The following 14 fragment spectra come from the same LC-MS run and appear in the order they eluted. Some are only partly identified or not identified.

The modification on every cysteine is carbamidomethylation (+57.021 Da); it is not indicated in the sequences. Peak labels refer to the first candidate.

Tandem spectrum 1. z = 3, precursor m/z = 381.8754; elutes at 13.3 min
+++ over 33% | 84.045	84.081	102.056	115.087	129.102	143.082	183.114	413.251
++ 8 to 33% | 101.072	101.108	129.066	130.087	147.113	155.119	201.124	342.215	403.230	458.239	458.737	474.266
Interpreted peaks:
84.045 Imm-E-H2O
84.081 Imm-K-NH3
101.072 Imm-Q
101.108 a1
102.056 Imm-E
129.102 y1-H2O
130.087 y1-NH3
147.113 y1
183.114 b2-NH3
342.215 b4
403.230 y4
413.251 b5
474.266 y5
Putative IDs: {"KAAAAEQAAANK": "90%"}

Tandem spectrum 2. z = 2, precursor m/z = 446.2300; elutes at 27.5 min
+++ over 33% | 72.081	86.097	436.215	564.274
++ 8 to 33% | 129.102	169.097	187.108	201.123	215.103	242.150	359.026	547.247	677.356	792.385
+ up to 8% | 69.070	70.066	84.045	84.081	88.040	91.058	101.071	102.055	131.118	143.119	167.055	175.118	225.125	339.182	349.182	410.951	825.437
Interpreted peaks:
72.081 Imm-V
84.045 Imm-Q-NH3
86.097 Imm-L/I
88.040 Imm-D
101.071 Imm-Q
175.118 y1
187.108 a2
215.103 b2
242.150 int(IQ)
339.182 y6^2
349.182 y3
436.215 y4
547.247 y5-NH3
564.274 y5
677.356 y6
792.385 y7
Putative IDs: {"VDIQSSSR": "99%"}

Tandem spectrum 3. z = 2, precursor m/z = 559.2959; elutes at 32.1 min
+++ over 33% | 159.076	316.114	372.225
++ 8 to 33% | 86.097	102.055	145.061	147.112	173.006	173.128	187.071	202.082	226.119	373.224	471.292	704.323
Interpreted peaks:
145.061 b2
147.112 y1
202.082 b3
226.119 int(PQ)
372.225 y3
471.292 y4
Putative IDs: {"SGGGSTTVVPQK": "90%"}

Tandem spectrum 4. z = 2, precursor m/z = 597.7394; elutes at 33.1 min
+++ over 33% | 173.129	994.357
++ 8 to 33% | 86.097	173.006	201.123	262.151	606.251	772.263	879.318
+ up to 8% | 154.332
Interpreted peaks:
86.097 Imm-L/I
173.129 a2
201.123 b2
772.263 b7-H2O
879.318 y7
994.357 y8
Putative IDs: {"SLDDEDDETR": "60%", "none of these": "40%"}

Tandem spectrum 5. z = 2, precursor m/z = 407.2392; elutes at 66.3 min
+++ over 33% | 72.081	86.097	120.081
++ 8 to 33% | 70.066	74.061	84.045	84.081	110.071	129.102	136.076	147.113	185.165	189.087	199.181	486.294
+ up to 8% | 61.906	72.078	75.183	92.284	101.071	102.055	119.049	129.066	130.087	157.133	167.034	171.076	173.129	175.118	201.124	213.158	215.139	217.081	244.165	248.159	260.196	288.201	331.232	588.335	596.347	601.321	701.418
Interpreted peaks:
70.066 Imm-P
72.081 Imm-V
84.045 Imm-E-H2O
84.081 Imm-K-NH3
86.097 Imm-L/I
102.055 Imm-E
129.102 y1-H2O
130.087 y1-NH3
147.113 y1
185.165 a2
213.158 b2
260.196 y2
486.294 y4
601.321 y5
Putative IDs: {"VLDPELK": "85%", "none of these": "15%"}

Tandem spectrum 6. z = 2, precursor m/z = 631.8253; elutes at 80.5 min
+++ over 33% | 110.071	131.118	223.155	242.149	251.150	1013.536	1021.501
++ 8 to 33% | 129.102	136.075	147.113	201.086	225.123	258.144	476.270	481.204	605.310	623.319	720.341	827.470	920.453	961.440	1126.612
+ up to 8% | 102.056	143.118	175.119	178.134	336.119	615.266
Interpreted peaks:
102.056 Imm-E
129.102 y1-H2O
147.113 y1
225.123 b2-NH3
242.149 b2
258.144 y2-H2O
476.270 y4
605.310 y5
623.319 p-NH3^2
720.341 y6
920.453 y8
1021.501 y9
Putative IDs: {"LQTSLDESIEK": "99%"}

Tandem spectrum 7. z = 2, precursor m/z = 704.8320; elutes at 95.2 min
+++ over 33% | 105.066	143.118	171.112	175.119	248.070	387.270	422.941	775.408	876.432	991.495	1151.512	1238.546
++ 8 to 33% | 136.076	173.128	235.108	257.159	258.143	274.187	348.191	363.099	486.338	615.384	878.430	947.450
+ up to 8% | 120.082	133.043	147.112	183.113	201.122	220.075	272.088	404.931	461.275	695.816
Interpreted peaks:
133.043 Imm-C(cam)
143.118 a2
171.112 b2
173.128 int(LS-CO)
175.119 y1
183.113 int(LS-H2O)
201.122 int(LS)
220.075 int(SC-CO)
248.070 int(SC)
257.159 y2-NH3
258.143 b3
274.187 y2
387.270 y3
486.338 y4
615.384 y5
695.816 p-H2O^2
775.408 y6
991.495 y8
1151.512 y9
1238.546 y10
Putative IDs: {"GLSCDTCEVLVR": "99%"}

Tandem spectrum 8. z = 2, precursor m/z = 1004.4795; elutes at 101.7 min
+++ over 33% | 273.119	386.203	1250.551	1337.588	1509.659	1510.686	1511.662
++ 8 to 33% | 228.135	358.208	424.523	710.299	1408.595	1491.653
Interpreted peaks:
228.135 int(NL)
273.119 b3
358.208 a4
386.203 b4
710.299 y6
1250.551 y11
1337.588 y12
1408.595 y13
1491.653 y14-H2O
1509.659 y14
Putative IDs: {"SANLITASPNETVSNCMAK": "90%"}

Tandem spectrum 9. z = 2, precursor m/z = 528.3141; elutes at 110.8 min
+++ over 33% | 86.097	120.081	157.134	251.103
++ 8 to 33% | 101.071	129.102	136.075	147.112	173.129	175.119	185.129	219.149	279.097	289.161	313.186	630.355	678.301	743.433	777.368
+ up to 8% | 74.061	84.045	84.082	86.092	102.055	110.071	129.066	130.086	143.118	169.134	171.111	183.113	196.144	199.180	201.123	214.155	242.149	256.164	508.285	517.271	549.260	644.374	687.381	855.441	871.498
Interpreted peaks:
84.045 Imm-Q-NH3
86.097 Imm-L/I
101.071 Imm-Q
157.134 a2
175.119 y1
185.129 b2
214.155 int(LQ-CO)
242.149 int(LQ)
289.161 y2
313.186 b3
517.271 y4
630.355 y5
743.433 y6
871.498 y7
Putative IDs: {"ALQIILDNR": "99%"}

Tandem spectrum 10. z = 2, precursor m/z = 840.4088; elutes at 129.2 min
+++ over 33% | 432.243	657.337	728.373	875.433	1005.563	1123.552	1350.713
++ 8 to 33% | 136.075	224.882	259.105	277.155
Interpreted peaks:
259.105 b3
657.337 y5
728.373 y6
875.433 y7
1123.552 y9
Putative IDs: {"SNGAGGLTFFAPQEQR": "90%"}

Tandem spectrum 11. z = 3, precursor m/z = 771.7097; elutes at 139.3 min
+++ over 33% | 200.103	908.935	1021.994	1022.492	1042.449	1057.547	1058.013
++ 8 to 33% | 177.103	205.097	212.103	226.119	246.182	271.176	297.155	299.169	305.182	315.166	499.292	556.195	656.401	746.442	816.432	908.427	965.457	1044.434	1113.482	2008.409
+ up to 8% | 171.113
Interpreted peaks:
200.103 b3
246.182 y2
656.401 y6
816.432 y7
908.427 y16^2
908.935 y16^2 M+1
1021.994 y19^2
1022.492 y19^2 M+1
Putative IDs: {"GAAAGGICCSITHGALCPVDVVK": "90%"}

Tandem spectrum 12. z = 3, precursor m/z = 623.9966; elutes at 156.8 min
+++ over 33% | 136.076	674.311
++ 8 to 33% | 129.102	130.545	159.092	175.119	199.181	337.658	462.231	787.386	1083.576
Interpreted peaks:
175.119 y1
337.658 y6^2
462.231 y4
674.311 y6
787.386 y7
1083.576 b11
Putative IDs: {"KAPEGSVLVAMLPDTGER": "60%", "none of these": "40%"}

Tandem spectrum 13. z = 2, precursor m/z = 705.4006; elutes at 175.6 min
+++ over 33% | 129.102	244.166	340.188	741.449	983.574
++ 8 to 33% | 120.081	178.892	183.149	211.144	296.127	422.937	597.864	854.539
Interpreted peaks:
129.102 y1-H2O
183.149 int(PL-CO)
211.144 int(PL)
244.166 y2
296.127 b3-H2O
340.188 int(PLE)
741.449 y7
854.539 y8
983.574 y9
Putative IDs: {"ESPLELPSLSLPK": "90%"}

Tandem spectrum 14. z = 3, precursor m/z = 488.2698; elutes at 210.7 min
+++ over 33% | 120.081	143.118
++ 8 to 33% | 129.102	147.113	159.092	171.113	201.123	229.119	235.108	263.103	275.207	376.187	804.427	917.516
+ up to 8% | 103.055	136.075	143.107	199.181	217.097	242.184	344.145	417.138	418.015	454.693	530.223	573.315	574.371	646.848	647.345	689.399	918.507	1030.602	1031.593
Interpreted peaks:
120.081 Imm-F
129.102 y1-H2O
143.118 a2
147.113 y1
159.092 Imm-W
171.113 b2
201.123 int(DL-CO)
229.119 int(DL)
235.108 int(FD-CO)
242.184 int(LK)
263.103 int(FD)
275.207 y2
344.145 int(IDD)
376.187 int(IFD)
417.138 int(DDW)
530.223 int(IDDW)
573.315 y9^2
574.371 y4
646.848 y10^2
647.345 y10^2 M+1
689.399 y5
804.427 y6
917.516 y7
1030.602 y8
Putative IDs: {"GIFDLIDDWLKK": "99%"}

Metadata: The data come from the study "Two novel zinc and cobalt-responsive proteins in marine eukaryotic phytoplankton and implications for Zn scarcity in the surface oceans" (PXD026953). The sample: organism: Thalassiosira pseudonana; strain: CCMP1335; material: whole cells; treatment: zinc added (no cobalt); time: log phase; medium: EDTA-buffered trace metal seawater medium. Proteins were subjected to digestion with trypsin. Acquisition was done on Q Exactive.